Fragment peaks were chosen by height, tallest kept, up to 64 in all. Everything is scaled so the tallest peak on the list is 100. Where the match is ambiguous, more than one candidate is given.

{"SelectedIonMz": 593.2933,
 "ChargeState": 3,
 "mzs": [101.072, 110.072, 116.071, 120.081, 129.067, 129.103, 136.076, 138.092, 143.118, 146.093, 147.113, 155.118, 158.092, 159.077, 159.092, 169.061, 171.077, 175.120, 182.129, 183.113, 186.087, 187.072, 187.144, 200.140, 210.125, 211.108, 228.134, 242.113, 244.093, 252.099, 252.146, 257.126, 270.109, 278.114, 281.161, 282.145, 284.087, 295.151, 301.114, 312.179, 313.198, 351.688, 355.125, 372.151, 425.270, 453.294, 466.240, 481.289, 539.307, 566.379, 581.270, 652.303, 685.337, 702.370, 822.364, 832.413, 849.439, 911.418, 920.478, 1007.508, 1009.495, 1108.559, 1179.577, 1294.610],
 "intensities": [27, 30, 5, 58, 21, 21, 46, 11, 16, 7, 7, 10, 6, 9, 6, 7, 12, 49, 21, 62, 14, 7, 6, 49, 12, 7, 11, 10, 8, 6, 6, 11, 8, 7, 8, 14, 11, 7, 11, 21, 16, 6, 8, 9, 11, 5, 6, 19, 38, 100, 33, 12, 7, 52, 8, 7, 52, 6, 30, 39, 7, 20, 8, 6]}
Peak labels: 175.120 [y1]; 312.179 [y2]; 425.270 [y3]; 539.307 [y4]; 702.370 [y5]; 351.688 [y5++]; 849.439 [y6]; 920.478 [y7]; 1007.508 [y8]; 1108.559 [y9]; 1294.610 [y11]; 228.134 [b2]; 158.092 [y1-NH3]; 295.151 [y2-NH3]; 685.337 [y5-NH3]; 832.413 [y6-NH3]; 210.125 [b2-H2O]; 211.108 [b2-NH3]; 281.161 [b3-H2O]; 282.145 [b3-NH3]; 466.240 [b5-H2O]; 581.270 [b6-H2O]; 652.303 [b7-H2O]; 911.418 [b10-H2O]; 101.072 [a1]; 200.140 [a2]; 129.067 [AG internal]; 159.077 [SA internal]; 186.087 [GQ internal]; 187.072 [DA internal]; 244.093 [QD internal]; 257.126 [AGQ internal]; 278.114 [YN internal]; 301.114 [GQD internal]; 372.151 [AGQD internal]; 110.072 [imm(H)]; 120.081 [imm(F)]; 136.076 [imm(Y)]
Candidate peptides:
1. QVAGQDATSAFYNLHR (confidence 0.99)
Mods: none
Formula: C77H116N24O25
Intensity explained: 66%
Backbone bonds with an ion: 11 of 15
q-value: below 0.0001
From protein: Acyl-CoA dehydrogenase (acd-2, Q1K6J3)
Taxon: Neurospora crassa
Neutral mass: 1776.858 Da
Order not shown by the fragments: Q1-V2, A3-Q5, D6-A7

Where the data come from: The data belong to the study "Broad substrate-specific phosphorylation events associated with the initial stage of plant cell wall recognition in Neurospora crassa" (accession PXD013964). Sampled organism(s): Neurospora crassa. Recorded for this sample: strain: FGSC 2489; genotype: wild type; medium: Vogel's salts, pre-grown on 2% sucrose; treatment: cellobiose; dose: 0.5%; time: 2 minute. For digestion, trypsin was used. The instrument used was Q Exactive.